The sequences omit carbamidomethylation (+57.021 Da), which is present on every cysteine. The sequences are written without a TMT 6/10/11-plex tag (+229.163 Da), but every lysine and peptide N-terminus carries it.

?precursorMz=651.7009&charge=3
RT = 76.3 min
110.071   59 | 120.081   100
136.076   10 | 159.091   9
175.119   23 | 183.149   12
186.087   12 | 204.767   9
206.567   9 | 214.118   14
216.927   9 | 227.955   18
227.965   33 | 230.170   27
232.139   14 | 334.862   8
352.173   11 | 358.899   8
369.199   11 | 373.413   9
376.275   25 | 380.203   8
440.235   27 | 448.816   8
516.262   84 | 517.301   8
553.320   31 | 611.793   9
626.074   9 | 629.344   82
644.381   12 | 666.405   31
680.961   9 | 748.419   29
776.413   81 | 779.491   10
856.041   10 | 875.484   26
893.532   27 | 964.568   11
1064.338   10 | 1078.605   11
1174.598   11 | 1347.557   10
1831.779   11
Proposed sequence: GNDLFVNANLLIAHGR
Probability correct: 0.99
Competing matches: nothing close
PTMs: only the fixed ones
Calculated monoisotopic mass: 1952.0795 Da
Precursor mass error: +0.7 ppm
Cleavages seen: 13 of 15
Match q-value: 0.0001
Protein match: ATP-binding cassette sub-family F member 1 (Dmel\CG1703, Q9VYW4)
Observed mass: 1952.081 Da
Order not fixed by the main ion series: G1-D3
Explained peaks:
ion	m/z
immonium H	110.071
immonium F	120.081
y1	175.119
NA internal	186.087
VN internal	214.118
intact tag	230.170
y2	232.139
y3-NH3	352.173
y3	369.199
y4	440.235
b3	516.262
y5	553.320
b4	629.344
y6	666.405
a5	748.419
b5	776.413
y7	779.491
b6	875.484
y8	893.532
y9	964.568
y10	1078.605
b9	1174.598

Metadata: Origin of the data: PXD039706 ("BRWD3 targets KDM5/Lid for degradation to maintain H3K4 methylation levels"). The sample comes from Drosophila melanogaster. Recorded for this sample: material: embryos; time: 18-24 h after egg laying; extract: anti-HA immunoprecipitation; mixed conditions: BRWD3-HA IP and Oregon-R control IP, 3 replicates each. Proteins were subjected to digestion with trypsin. The mass spectrometer used was Orbitrap Fusion, with HCD as the fragmentation method.